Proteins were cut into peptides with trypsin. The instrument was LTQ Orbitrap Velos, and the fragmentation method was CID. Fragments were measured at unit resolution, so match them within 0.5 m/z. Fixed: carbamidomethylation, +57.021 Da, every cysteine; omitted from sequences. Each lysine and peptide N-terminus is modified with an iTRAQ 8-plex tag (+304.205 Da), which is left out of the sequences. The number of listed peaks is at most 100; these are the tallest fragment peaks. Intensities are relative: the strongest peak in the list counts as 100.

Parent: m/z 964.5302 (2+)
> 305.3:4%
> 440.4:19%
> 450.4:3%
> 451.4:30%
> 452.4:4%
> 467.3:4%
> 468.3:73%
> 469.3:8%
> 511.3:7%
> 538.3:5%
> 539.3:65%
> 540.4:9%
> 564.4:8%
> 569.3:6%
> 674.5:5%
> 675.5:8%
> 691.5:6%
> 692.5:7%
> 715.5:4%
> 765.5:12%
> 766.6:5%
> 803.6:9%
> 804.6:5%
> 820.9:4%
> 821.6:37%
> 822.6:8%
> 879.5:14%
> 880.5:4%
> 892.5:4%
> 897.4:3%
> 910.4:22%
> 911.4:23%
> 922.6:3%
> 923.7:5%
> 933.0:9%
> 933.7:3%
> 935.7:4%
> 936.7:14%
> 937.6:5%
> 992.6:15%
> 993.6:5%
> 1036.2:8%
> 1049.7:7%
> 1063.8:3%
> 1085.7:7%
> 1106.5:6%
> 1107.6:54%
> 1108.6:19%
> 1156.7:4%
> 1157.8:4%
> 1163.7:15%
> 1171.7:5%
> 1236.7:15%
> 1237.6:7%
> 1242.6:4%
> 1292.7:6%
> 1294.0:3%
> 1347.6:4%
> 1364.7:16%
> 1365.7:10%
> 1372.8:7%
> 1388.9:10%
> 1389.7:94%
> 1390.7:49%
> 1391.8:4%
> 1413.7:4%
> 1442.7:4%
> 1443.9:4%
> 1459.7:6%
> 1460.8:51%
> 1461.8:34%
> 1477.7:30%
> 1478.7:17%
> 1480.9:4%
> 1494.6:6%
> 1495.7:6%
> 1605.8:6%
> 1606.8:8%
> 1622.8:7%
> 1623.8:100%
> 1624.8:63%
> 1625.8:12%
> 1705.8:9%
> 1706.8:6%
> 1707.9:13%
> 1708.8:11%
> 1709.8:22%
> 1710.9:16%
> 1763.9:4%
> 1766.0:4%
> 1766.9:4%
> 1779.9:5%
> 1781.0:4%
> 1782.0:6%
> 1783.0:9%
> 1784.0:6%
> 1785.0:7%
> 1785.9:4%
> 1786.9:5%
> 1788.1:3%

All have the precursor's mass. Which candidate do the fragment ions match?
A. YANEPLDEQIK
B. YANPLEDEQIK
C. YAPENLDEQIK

C
Looking at matched b and y ions, we get 16 for A, 14 for B and 19 for C.

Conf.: 0.99
What each peak is: a1 (440.4), y1 (451.4), y1 isotope (452.4), b1 (468.3), b1 isotope (469.3), a2 (511.3), b2 (539.3), b2 isotope (540.4), y2 (564.4), y3-H2O (674.5), y3-NH3 (675.5), y3 (692.5), b4 (765.5), b4 isotope (766.6), y4-H2O (803.6), y4 (821.6), y4 isotope (822.6), b5 (879.5), b5 isotope (880.5), y5 (936.7), y5 isotope (937.6), b6 (992.6), b6 isotope (993.6), y6 (1049.7), b7 (1107.6), b7 isotope (1108.6), y7 (1163.7), b8 (1236.7), b8 isotope (1237.6), y8 (1292.7), b9-NH3 (1347.6), b9 (1364.7), b9 isotope (1365.7), y9-NH3 (1372.8), y9 (1389.7), y9 isotope (1390.7), y10 (1460.8), y10 isotope (1461.8), b10 (1477.7), b10 isotope (1478.7)